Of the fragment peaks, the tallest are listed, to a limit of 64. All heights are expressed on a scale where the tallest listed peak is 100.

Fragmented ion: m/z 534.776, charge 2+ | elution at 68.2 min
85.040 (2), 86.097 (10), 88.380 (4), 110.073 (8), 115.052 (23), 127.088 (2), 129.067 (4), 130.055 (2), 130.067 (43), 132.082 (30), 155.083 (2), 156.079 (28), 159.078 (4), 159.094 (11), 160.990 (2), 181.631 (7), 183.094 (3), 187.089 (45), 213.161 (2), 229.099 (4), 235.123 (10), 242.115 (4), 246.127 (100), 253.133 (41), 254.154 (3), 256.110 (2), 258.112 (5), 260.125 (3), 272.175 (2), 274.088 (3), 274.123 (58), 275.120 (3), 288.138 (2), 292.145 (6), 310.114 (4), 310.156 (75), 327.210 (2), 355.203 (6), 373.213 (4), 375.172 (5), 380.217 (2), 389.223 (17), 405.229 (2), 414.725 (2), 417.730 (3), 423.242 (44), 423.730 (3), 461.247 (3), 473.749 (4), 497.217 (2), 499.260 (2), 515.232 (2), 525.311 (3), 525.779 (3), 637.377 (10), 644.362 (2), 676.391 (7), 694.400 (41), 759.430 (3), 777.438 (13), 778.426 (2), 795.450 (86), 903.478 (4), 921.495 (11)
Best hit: SWTGTIIGPH
Reliability: good
Other possibilities: -
Modifications: none; Molecular formula: C49H73N13O14; Matched intensity: 70%; Bond coverage: 7 of 9; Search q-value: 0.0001
Explained peaks: y1 (156.079); y2 (253.133); y3 (310.156); y4 (423.242); y6 (637.377); y7 (694.400); y8 (795.450); b2 (274.123); b3 (375.172); y2-H2O (235.123); y3-H2O (292.145); y4-H2O (405.229); y7-H2O (676.391); y8-H2O (777.438); y8-H2O^2 (389.223); b2-H2O (256.110); b5-H2O (515.232); a2 (246.127); p-H2O^2 (525.779); GP-CO internal (127.088); GP internal (155.083); TG internal (159.078); WT internal (288.138); TGTI internal (373.213); immonium L/I (86.097); immonium H (110.073); immonium W (159.094)

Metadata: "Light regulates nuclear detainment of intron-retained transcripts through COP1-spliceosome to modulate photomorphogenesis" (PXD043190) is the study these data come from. Taxon: Arabidopsis thaliana. The sample: genotype: DCS1 overexpression (YFP tag); treatment: immunoprecipitation bait DCS1 (YFP tag). The protein sample was treated with trypsin for digestion. The peptide ions were fragmented by HCD; the mass spectrometer was Orbitrap Fusion.